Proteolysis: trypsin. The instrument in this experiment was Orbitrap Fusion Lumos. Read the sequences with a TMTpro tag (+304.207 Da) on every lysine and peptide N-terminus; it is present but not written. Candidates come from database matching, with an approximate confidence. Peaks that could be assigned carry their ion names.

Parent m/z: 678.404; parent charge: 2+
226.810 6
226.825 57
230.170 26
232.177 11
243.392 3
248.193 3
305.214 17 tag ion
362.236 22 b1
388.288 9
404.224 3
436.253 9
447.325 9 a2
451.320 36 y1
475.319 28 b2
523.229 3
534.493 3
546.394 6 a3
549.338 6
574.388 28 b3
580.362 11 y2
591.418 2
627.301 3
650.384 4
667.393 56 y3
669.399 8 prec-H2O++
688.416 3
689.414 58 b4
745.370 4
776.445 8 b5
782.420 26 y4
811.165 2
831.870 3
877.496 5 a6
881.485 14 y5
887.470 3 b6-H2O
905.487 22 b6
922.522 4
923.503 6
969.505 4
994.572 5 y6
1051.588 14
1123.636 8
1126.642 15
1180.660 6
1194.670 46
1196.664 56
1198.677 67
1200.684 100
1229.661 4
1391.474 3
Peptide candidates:
1. GLVDSEK, 99%
Mods: only the fixed ones
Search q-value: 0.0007
Observed mass: 1354.793 Da
Order not shown by the fragments: none